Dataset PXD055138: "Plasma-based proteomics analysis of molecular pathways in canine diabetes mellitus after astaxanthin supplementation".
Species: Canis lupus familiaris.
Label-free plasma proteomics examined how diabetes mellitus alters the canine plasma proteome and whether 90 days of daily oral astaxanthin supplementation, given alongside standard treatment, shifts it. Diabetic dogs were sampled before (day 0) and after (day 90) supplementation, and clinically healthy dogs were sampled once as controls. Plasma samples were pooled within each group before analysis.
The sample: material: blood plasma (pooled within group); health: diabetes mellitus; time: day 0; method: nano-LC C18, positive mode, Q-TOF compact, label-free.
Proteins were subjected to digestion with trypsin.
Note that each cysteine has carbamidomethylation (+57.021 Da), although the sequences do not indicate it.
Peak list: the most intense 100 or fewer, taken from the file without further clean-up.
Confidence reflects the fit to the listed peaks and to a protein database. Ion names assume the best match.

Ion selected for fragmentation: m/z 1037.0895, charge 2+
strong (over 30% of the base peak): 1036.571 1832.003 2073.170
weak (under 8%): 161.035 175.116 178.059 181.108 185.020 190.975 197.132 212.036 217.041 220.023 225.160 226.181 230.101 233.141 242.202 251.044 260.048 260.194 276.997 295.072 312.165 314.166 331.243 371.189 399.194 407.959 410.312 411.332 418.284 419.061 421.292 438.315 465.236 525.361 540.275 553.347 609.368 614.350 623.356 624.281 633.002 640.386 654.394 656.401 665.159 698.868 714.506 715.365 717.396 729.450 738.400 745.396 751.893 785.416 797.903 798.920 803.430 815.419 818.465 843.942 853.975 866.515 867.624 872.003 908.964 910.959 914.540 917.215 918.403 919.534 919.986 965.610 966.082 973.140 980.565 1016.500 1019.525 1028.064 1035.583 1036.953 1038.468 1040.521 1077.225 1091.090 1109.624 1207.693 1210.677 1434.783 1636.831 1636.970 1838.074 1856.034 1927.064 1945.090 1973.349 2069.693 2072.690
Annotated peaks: 225.160 (b2-NH3+); 312.165 (int. PVD); 331.243 (y3+); 399.194 (int. PVDS); 418.284 (y4+); 421.292 (b4-NH3+); 438.315 (b4+); 553.347 (b5+); 623.356 (b6-NH3+); 640.386 (b6+); 656.401 (y6+); 717.396 (y13++); 818.465 (y15++); 866.515 (y8+); 872.003 (b16++); 919.534 (b17-H2O++); 919.986 (b17-NH3++); 965.610 (y9+); 1028.064 (precursor-H2O++); 1207.693 (b11+); 1832.003 (y17+); 1838.074 (b17-H2O+); 1856.034 (b17+); 1927.064 (b18+); 1945.090 (y18+); 2073.170 (precursor+)
ID: KIPVDSPELEVPLTHSIAK (90%)
Modifications: none
Theoretical neutral mass: 2072.1518 Da
Bond coverage: 12 of 18
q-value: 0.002
Precursor neutral mass: 2072.164 Da
Residues the ladder does not order: P3-V4, P7-E10, P12-L13, T14-H15